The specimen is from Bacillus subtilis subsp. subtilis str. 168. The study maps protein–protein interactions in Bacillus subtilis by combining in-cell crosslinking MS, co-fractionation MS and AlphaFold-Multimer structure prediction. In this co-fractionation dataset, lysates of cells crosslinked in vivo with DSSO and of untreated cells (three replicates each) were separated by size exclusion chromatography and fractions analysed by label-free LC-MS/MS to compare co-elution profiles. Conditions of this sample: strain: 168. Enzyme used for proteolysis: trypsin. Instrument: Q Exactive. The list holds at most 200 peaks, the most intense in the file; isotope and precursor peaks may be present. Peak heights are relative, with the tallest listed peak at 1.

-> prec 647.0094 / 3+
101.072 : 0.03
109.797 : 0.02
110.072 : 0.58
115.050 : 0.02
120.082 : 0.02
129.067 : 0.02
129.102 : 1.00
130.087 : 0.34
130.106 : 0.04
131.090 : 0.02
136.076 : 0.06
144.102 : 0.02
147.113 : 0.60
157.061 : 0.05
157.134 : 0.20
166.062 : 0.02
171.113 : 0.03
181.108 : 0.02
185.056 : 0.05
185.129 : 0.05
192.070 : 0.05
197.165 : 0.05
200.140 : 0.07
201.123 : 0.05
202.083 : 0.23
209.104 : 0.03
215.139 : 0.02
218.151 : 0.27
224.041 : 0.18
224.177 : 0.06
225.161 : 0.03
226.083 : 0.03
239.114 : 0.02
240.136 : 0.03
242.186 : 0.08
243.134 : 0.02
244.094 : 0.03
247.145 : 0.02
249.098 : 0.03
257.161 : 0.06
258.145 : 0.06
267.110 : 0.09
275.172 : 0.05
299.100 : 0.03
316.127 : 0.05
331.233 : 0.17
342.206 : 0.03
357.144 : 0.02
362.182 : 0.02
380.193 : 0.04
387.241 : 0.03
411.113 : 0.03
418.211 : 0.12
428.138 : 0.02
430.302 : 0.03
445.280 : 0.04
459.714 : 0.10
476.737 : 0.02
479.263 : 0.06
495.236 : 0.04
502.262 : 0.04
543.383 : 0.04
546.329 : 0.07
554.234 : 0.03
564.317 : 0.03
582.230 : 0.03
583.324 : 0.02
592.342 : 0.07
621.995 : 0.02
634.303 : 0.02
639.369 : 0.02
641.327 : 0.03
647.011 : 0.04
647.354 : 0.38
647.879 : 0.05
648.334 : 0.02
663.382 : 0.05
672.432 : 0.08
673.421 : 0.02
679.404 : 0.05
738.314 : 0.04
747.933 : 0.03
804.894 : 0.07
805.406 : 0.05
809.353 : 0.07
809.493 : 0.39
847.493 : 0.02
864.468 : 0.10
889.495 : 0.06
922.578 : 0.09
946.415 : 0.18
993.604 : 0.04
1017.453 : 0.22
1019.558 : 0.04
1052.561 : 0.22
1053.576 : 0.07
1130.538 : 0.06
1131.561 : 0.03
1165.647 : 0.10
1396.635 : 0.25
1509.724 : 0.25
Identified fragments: y1 +K = 147.113; y2 +A = 218.151; y3 +L = 331.233; y4 +V = 430.302; y5 +L = 543.383; y6 +E = 672.432; y7 +H = 809.493; y8 +I = 922.578; y9 +A = 993.604; y13²⁺ = 679.404; y14²⁺ +H = 747.933; b2 +SN = 202.083; b3 +N = 316.127; b5 +EH = 582.230; b7 +GV = 738.314; b8 +A = 809.353; b9 +H = 946.415; b10 +A = 1017.453; b11 +I = 1130.538; b12²⁺ +H = 634.303; b13 +E = 1396.635; b14 +L = 1509.724; b15²⁺ +V = 804.894; y1-H2O = 129.102; y1-NH3 = 130.087; y2-H2O = 200.140; y2-NH3 = 201.123; y11-H2O²⁺ = 592.342; b2-NH3 = 185.056; b3-NH3 = 299.100; b4-NH3 = 428.138; a5 = 554.234; precursor-NH3³⁺ = 641.327; precursor³⁺ = 647.011; int. AI-CO = 157.134; int. VA = 171.113; int. AH-CO = 181.108; int. AI = 185.129; int. AH = 209.104; int. EL-CO = 215.139; int. NE-H2O = 226.083; int. EH-CO = 239.114; int. EL = 243.134; int. NE = 244.094; int. EH-H2O = 249.098; int. EH = 267.110; int. ELV = 342.206; int. IHE-H2O = 362.182; int. IHE = 380.193; int. HELV = 479.263; immonium H = 110.072; y1-H2O+i = 130.106; y1-NH3+i = 131.090
First choice: SNNEHGVAHAIHELVLAK
Conf.: very strong
Mods: none
Molecular formula: C84H135N27O26
Calculated mass: 1938.0072 Da
Intensity explained: 70%
Cleavages seen: 15 of 17
Protein match: Putative phosphatase YxeH (yxeH, P54947)
Location: 253-270
Protein's organism: Bacillus subtilis
Measured neutral mass: 1938.006 Da
Stretches of unproven order: S1-N2, G6-V7